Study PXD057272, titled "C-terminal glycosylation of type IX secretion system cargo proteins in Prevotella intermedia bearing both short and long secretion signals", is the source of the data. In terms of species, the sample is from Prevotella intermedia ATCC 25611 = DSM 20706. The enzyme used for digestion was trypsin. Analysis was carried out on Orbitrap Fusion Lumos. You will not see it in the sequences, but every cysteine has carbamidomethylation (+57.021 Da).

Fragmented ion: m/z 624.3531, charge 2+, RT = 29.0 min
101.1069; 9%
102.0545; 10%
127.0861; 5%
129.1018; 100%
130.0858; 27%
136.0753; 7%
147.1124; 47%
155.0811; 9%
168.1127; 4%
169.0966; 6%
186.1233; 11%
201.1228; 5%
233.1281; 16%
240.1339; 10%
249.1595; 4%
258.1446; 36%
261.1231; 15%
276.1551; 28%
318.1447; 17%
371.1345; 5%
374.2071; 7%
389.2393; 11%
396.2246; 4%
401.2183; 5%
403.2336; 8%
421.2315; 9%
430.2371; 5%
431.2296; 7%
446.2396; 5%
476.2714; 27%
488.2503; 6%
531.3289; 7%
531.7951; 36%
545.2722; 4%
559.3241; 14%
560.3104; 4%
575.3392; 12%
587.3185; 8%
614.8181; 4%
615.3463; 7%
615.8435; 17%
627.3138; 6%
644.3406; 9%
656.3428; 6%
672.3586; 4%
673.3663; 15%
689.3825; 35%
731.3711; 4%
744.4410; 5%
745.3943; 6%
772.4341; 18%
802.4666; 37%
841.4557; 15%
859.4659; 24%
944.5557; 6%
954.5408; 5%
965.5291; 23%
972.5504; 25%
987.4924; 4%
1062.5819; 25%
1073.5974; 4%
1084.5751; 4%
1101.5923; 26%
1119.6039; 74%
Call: KGPYINVSLEK
Reliability: 99%
Competing matches: none found
Mods: none | Calculated mass: 1246.6921 Da | Matched intensity: 92% | Bonds covered: 10 of 10 | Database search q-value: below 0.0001 | Protein's organism: Prevotella intermedia | Precursor neutral mass: 1246.692 Da
Fragment matches: y(1)-H2O (129.1018), y(10) (1119.6039), y(1) (147.1124), y(7) (802.4666), y(2)-H2O (258.1446), y(9)²⁺ (531.7951), y(6) (689.3825), y(2) (276.1551), y(1)-NH3 (130.0858), y(4) (476.2714), b(10) (1101.5923), y(9) (1062.5819), b(9) (972.5504), b(8) (859.4659), y(8) (965.5291), b(7) (772.4341), p-NH3²⁺ (615.8435), internal GPY (318.1447), internal PY-CO (233.1281), b(8)-H2O (841.4557), internal PY (261.1231), b(6) (673.3663), b(5) (559.3241), y(5) (575.3392), y(3) (389.2393), b(2) (186.1233), imm E (102.0545), internal GP (155.0811), a(1) (101.1069), b(8)-H2O²⁺ (421.2315), internal PYINV (587.3185), internal PYI (374.2071), imm Y (136.0753), p-H2O²⁺ (615.3463), a(5) (531.3289), internal GPYI (431.2296), b(6)-NH3 (656.3428), internal PYIN (488.2503), a(9) (944.5557), b(2)-NH3 (169.0966), internal GP-CO (127.0861), a(7) (744.4410), b(9)-H2O (954.5408), b(4) (446.2396), b(8)²⁺ (430.2371), internal SL (201.1228), b(2)-H2O (168.1127), b(10)-NH3 (1084.5751), y(10)²⁺ (560.3104), y(6)-NH3 (672.3586), a(10) (1073.5974)